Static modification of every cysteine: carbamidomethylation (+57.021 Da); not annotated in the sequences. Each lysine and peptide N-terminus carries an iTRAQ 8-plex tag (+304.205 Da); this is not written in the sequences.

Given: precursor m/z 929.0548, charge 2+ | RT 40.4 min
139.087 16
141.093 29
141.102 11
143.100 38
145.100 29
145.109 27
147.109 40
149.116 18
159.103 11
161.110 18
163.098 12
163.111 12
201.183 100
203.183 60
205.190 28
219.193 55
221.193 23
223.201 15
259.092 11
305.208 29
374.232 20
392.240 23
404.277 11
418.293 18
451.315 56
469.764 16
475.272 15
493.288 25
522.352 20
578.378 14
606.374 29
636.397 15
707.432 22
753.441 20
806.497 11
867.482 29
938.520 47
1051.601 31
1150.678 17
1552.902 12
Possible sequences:
#1 STLFNALVANAK (confidence 0.99)
Modified residues: only the fixed ones | Monoisotopic mass: 1856.0981 Da | Matched intensity: 38% | Bonds covered: 11 of 11 | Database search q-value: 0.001 | Protein: Ribosome-binding ATPase YchF (ychF, B0JHK9) | Taxon: Microcystis aeruginosa | Residues whose order the peaks leave open: none
Explained peaks: 305.21 (tag ion); 392.24 (b1); 451.32 (y1); 493.29 (b2); 522.35 (y2); 578.38 (a3); 606.37 (b3); 636.40 (y3); 707.43 (y4); 753.44 (b4); 806.50 (y5); 867.48 (b5); 938.52 (b6); 1051.60 (b7); 1150.68 (b8)

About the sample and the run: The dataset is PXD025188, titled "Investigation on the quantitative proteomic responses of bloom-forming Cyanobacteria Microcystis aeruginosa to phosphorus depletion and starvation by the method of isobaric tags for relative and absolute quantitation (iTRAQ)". Sample source (organism): Microcystis aeruginosa. The sample: strain: FACHB-905; material: cells; medium: BG-11 with varied phosphorus; time: 7 days; mixed conditions: phosphorus 5.4 mg/L (2 replicates), 0.054 mg/L (3 replicates), 0 mg/L (3 replicates); fraction: SCX fraction 6. Peptides were produced with trypsin as the protease. MS2 spectra: HCD, acquired on Q Exactive HF.